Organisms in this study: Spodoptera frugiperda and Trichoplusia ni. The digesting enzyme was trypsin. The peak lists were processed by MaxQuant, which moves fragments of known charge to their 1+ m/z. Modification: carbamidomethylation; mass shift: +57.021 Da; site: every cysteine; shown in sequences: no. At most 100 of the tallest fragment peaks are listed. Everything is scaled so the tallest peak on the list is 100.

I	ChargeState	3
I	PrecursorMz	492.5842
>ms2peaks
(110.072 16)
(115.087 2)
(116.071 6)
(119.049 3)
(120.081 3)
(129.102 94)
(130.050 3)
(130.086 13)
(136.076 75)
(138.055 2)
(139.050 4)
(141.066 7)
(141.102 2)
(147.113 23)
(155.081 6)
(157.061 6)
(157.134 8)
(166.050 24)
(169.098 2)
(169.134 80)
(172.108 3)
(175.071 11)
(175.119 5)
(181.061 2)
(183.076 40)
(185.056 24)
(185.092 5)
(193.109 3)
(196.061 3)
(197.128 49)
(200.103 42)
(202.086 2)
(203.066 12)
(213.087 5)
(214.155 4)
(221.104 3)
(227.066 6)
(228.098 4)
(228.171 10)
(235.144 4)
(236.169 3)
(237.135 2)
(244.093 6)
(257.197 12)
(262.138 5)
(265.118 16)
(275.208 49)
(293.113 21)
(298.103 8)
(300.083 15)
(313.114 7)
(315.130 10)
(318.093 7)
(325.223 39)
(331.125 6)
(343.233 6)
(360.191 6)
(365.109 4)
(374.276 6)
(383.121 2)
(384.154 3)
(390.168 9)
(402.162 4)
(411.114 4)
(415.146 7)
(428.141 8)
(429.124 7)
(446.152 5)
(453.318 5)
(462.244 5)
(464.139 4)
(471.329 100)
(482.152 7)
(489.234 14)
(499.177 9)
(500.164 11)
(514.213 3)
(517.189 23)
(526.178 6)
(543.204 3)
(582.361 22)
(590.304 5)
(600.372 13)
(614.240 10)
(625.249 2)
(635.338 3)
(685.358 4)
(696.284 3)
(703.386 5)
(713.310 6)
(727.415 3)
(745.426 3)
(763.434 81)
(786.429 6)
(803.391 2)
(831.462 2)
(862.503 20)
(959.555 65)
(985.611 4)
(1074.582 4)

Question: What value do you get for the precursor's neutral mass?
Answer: The value is 1474.731 Da, the product of (m/z − 1.00728) and 3.

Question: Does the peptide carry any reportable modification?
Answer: No modifications to list.

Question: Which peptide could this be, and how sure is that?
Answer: AQDSDPVYEPVKK, 99%

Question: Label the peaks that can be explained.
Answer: 129.102 is y(1)-H2O, 130.086 is y(1)-NH3, 136.076 is imm(Y), 147.113 is y(1), 169.134 is internal PV-CO, 172.108 is a(2), 175.071 is internal DS-CO, 183.076 is b(2)-NH3, 185.056 is internal DS-H2O, 185.092 is internal DP-CO, 197.128 is internal PV, 200.103 is b(2), 203.066 is internal DS, 213.087 is internal DP, 228.171 is internal VK, 236.169 is y(4) 2+, 244.093 is internal QD, 257.197 is y(2)-H2O, 265.118 is internal YE-CO, 275.208 is y(2), 293.113 is internal YE, 298.103 is b(3)-NH3, 300.083 is internal DSD-H2O, 313.114 is internal QDS-H2O, 315.130 is b(3), 318.093 is internal DSD, 325.223 is internal PVK, 331.125 is internal QDS, 360.191 is internal PVY, 374.276 is y(3), 384.154 is b(4)-H2O, 390.168 is internal YEP, 402.162 is b(4), 415.146 is internal DSDP, 446.152 is internal QDSD, 453.318 is y(4)-H2O, 471.329 is y(4), 489.234 is internal PVYE, 499.177 is b(5)-H2O, 500.164 is b(5)-NH3, 517.189 is b(5), 582.361 is y(5)-H2O, 600.372 is y(5), 614.240 is b(6), 685.358 is internal PVYEPV, 696.284 is b(7)-NH3, 713.310 is b(7), 745.426 is y(6)-H2O, 763.434 is y(6), 862.503 is y(7), 959.555 is y(8), 1074.582 is y(9)

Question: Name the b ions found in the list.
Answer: b2, b3, b4, b5, b6 and b7.

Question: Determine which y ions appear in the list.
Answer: y1, y2, y3, y4, y5, y6, y7, y8 and y9.

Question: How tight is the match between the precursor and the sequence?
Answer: Error in ppm: +0.3 (calculated m/z 492.5841).

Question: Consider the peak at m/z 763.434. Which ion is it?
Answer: mz=763.434; ion=y(6); description=the last 6 residues (YEPVKK), charge 1+